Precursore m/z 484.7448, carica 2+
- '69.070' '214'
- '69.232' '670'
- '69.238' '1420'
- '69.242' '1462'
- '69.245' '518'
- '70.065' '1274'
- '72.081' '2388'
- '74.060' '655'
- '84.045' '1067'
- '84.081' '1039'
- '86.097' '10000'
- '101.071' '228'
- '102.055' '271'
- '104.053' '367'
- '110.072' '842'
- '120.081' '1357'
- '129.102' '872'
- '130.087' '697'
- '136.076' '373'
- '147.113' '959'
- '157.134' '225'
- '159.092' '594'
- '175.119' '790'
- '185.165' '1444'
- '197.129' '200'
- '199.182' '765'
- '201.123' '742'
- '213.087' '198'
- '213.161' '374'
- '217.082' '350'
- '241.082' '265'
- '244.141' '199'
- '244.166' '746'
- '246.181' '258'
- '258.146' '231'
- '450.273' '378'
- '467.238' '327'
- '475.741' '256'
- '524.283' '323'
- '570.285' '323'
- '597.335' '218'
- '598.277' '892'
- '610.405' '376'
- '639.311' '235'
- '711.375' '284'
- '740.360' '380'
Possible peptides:
  QEGGFGFVK, 99%
Modifications: none | Elemental formula: C45H65N11O13 | Calculated monoisotopic mass: 967.4763 Da | Precursor mass error: -1.3 ppm | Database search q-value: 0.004 | Source protein: Vacuolar protein sorting-associated protein 13 (vps-13a, Q94010) | Species: Caenorhabditis elegans
Ions assigned:
| m/z | ion |
|---|---|
| 72.08 | imm(V) |
| 120.08 | imm(F) |
| 84.05 | imm(E-H2O) |
| 84.08 | imm(K-NH3) |
| 147.11 | y_1 |
| 129.10 | y_1-H2O |
| 130.09 | y_1-NH3 |
| 450.27 | y_4 |
| 711.38 | y_7 |
| 102.06 | imm(E) |
| 241.08 | b_2-NH3 |
| 246.18 | y_2 |
| 475.74 | p-H2O(2+) |
| 101.07 | a_1 |
| 597.34 | y_5 |

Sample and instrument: The origin of the sample is Caenorhabditis elegans. Sample conditions: material: whole animals, neuronal proteins labelled by TurboID; genotype: pan-neuronal pkc-1(A160E) gain of function; pan-neuronal TurboID; time: young adult; extract: streptavidin-enriched proteins, total peptides. The protease here was trypsin. Spectra from Q Exactive HF, fragmentation method HCD.